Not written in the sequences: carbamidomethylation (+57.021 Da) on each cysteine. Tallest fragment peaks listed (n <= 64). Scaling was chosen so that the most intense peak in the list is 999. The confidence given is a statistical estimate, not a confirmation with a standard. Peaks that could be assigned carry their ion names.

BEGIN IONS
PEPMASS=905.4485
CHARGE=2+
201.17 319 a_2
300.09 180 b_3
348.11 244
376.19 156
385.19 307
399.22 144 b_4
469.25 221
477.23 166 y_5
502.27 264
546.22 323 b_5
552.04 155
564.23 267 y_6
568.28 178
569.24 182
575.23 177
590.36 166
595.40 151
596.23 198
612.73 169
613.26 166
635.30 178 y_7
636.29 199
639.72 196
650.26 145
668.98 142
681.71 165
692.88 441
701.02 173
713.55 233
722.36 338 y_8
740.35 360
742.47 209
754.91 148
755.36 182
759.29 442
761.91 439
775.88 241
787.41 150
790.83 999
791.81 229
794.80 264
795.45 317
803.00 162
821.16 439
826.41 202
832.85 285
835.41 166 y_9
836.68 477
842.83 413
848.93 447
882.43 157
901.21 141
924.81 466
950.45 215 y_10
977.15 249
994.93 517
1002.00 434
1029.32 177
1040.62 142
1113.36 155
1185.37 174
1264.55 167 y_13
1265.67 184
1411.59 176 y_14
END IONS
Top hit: EVAVM(ox)SINDISASSTAAK
Estimated confidence: almost certain, 99%
Lower-ranked matches: n/a
PTMs: oxidation on M5 | Calculated monoisotopic mass: 1808.8826 Da | Mass error: -0.1 ppm | Backbone bonds with an ion: 9 of 17 | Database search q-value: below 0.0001 | Order not fixed by the main ion series: E1-A3, S6-N8, S14-K18

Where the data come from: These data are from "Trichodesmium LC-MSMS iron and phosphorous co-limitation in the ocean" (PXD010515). The sample under study is from Trichodesmium erythraeum IMS101. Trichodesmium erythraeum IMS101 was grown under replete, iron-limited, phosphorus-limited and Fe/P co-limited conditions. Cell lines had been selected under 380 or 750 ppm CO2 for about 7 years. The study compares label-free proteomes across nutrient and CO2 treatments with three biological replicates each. Conditions of this sample: strain: IMS101. The protease here was trypsin. Instrument: Orbitrap Fusion. Expect fragment mass errors of up to 0.5 m/z.